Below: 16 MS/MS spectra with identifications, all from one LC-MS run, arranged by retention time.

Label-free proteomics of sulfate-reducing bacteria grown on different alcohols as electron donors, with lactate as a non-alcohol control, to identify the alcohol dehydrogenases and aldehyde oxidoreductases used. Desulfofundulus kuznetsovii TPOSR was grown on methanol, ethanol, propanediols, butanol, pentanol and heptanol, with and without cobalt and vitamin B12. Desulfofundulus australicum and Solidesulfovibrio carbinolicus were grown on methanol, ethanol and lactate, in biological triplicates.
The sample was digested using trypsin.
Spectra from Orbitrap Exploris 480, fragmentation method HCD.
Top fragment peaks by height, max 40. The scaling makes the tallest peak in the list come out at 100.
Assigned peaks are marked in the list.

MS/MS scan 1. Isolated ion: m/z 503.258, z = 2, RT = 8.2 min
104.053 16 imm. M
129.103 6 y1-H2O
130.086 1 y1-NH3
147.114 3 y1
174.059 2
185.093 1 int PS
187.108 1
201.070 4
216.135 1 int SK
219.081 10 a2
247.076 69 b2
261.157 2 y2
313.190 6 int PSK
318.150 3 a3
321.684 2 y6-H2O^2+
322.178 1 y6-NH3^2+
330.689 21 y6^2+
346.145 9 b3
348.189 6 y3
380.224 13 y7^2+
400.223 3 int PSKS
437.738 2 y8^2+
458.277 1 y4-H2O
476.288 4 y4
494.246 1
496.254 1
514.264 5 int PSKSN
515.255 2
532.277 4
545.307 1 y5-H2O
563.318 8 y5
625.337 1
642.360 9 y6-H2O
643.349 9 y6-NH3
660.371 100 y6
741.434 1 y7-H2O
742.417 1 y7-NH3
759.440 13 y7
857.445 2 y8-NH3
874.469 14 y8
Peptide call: MDVPSKSNK - 99%

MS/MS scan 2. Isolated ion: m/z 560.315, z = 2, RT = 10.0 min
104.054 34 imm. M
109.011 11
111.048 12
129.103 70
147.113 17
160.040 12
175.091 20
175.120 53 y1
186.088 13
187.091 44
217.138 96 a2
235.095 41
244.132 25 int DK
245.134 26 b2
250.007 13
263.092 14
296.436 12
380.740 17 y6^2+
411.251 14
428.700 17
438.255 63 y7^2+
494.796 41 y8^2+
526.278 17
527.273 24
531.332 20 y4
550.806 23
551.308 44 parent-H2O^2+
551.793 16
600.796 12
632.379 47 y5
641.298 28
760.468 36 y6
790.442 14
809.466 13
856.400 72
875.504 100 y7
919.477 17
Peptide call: MIDKTKLDR - 99%

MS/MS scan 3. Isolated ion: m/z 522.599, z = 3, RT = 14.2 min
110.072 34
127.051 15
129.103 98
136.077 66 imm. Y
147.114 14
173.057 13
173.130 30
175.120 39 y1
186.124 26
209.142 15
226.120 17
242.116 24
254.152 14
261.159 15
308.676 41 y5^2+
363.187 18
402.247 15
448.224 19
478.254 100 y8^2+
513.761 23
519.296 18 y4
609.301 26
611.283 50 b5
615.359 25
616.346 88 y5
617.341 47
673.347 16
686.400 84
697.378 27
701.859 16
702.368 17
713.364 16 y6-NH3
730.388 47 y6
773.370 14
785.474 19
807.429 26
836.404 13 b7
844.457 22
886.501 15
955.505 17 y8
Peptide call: FGKYDPQNPTKDR - 90%

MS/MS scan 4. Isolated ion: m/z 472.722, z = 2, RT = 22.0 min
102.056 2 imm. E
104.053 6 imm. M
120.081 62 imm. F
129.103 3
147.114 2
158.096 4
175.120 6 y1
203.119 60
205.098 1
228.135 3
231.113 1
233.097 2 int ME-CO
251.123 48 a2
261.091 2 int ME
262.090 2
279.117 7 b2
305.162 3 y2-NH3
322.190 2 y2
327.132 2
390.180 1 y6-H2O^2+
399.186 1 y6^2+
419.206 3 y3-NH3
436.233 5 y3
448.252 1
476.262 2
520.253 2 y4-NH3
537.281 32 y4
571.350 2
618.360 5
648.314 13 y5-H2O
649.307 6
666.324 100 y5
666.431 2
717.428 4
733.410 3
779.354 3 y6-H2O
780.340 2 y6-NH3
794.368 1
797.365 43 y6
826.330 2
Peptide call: FMETNFR - 99%

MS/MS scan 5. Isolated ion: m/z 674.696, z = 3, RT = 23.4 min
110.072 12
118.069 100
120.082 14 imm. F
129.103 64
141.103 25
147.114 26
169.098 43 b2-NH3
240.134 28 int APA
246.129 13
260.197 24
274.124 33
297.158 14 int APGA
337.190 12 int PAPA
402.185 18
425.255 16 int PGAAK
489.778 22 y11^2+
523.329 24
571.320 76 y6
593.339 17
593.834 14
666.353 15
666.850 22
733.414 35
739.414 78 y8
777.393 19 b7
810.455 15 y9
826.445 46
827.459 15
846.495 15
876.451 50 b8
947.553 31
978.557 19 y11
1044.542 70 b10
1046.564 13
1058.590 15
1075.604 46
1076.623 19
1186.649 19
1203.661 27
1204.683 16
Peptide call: KGVTFEDVPAPAAPAPGAAKQ - 90%

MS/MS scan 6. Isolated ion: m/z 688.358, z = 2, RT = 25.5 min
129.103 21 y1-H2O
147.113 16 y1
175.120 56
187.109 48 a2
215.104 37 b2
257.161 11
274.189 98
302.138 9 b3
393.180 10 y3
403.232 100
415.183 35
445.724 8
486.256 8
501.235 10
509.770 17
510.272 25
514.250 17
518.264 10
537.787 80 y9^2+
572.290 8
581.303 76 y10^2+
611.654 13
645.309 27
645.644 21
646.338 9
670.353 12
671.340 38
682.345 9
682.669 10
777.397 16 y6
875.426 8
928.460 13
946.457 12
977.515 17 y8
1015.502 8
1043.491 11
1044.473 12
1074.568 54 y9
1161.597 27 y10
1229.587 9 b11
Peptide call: DVSPSIIRDMDK - 90%

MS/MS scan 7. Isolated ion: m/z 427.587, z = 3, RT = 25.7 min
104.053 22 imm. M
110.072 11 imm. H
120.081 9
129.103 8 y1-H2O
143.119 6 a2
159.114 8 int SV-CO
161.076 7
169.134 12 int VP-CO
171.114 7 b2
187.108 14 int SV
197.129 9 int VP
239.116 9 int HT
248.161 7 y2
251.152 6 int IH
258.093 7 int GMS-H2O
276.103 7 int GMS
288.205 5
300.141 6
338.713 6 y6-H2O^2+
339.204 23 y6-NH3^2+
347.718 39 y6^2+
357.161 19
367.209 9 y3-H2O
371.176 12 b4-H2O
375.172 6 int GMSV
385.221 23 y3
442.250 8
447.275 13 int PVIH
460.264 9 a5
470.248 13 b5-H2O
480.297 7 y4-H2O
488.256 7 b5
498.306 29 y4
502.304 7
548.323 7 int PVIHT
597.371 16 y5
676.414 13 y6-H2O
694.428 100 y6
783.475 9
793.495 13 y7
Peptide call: LGMSVVPVIHTK - 99%

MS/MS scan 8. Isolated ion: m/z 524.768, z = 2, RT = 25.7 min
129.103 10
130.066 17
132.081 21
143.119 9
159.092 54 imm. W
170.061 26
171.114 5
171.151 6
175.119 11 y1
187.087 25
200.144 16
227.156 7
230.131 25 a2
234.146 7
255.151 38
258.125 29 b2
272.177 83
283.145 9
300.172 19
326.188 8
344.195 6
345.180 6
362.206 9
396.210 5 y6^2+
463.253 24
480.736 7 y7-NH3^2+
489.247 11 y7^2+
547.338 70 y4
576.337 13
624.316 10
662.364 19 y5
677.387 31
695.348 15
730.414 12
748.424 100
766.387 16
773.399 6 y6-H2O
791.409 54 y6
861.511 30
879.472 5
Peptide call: AWEDPFKR - 98%
Likely interfering peptide: WLATLTQSK, charge 2, m/z 524.30; its peaks: y2 234.15, b2 300.17, y3 362.21, y4 463.25, y5 576.34, y6 677.39, y7 748.42, y8 861.51

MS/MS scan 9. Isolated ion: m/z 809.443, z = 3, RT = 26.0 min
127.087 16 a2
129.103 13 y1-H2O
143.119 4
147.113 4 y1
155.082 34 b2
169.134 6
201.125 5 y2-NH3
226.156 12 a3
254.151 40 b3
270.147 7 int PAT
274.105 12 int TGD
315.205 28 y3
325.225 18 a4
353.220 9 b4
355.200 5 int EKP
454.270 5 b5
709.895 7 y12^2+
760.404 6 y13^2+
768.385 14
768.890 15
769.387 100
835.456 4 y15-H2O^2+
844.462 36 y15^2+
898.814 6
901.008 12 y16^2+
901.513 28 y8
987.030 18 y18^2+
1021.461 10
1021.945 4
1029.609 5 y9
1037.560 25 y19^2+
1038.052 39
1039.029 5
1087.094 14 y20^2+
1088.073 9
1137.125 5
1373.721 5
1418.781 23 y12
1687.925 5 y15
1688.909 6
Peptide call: GPVVTGDLPATPYEKPFVKDPAK - 99%

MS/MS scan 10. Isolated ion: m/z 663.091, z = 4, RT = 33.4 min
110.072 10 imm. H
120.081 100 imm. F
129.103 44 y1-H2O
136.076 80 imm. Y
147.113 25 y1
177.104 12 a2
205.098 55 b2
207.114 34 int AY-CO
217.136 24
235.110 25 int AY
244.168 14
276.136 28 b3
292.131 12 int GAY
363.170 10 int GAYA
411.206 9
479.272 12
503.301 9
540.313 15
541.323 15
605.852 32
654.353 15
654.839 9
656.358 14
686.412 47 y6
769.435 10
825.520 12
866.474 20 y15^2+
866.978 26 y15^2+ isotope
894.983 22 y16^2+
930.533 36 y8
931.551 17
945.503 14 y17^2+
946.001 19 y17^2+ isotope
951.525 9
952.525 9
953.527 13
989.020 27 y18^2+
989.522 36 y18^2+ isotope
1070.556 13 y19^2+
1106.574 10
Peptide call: FGAYAYSTGPGPHYHLPFPIETVK - 90%

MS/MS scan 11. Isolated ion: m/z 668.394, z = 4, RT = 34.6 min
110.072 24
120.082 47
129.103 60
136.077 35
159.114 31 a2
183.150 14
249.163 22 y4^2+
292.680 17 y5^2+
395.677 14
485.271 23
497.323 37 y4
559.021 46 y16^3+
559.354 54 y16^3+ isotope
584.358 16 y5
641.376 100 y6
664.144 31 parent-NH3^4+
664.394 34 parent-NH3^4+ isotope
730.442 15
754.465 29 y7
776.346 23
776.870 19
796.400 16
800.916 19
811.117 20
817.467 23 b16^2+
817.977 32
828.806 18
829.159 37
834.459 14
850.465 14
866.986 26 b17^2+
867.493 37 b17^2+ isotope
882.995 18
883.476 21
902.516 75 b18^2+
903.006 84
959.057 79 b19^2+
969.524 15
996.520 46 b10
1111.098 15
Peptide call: SVLGDGVRPDARPLSIVALLGSPKPR - 90%

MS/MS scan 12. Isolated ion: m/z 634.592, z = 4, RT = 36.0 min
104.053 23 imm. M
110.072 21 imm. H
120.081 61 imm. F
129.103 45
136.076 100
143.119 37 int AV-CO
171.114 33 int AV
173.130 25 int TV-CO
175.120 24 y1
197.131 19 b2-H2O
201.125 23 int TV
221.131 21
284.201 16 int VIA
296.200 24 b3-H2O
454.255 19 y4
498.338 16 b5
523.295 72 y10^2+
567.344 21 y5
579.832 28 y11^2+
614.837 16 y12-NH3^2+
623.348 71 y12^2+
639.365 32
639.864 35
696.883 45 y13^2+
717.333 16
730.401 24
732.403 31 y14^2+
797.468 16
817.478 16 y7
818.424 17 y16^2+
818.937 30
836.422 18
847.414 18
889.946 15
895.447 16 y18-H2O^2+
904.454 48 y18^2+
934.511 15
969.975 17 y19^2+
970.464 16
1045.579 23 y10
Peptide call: LTVIAVMGDGDAFSIGGNHLIHAAR - 99%

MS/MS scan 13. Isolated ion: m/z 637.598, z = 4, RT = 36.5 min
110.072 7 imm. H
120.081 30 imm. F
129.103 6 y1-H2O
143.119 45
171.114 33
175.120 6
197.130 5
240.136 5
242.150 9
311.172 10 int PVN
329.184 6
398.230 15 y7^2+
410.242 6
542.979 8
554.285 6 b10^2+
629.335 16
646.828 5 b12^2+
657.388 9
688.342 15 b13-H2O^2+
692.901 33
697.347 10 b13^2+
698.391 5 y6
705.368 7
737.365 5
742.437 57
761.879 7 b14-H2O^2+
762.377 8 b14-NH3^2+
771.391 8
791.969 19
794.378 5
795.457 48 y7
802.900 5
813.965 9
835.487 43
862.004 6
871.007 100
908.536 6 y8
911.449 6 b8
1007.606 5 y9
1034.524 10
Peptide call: HTGKQPFDPVNATFVIPHLFGPK - 90%

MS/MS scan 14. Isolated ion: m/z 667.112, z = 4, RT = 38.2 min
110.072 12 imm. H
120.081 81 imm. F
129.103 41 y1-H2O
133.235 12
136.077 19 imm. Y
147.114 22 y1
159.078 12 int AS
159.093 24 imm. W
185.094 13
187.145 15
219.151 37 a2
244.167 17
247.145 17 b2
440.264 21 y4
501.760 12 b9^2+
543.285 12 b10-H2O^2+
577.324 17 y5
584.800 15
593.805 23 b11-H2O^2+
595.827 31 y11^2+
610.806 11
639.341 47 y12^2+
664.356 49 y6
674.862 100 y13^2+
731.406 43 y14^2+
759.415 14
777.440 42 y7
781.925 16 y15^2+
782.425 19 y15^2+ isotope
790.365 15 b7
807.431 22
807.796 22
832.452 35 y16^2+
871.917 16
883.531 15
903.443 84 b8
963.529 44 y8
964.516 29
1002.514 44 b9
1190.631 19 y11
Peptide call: FVADHYGLVTTLASGGLWLSHGVHK - 90%

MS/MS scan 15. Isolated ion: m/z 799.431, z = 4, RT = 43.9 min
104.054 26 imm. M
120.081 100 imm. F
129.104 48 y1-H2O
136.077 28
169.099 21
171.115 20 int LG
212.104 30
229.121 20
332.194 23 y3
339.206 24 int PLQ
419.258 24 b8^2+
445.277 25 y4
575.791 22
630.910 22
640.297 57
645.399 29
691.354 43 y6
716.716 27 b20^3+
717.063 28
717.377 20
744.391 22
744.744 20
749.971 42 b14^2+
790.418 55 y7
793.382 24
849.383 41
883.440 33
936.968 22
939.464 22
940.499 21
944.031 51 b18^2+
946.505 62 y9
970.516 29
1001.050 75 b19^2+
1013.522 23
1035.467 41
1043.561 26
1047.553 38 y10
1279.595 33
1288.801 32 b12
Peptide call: DRLGAKPVPLQLPIGSEDNFTGVVDMIQGK - 90%

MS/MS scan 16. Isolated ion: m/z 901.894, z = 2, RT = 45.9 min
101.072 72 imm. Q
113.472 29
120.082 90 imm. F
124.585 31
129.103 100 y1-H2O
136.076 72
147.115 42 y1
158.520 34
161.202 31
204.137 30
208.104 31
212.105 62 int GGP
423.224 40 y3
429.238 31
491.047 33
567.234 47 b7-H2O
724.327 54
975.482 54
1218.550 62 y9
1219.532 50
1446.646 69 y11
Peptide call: GGQGGPMDEFFEQFEK - 90%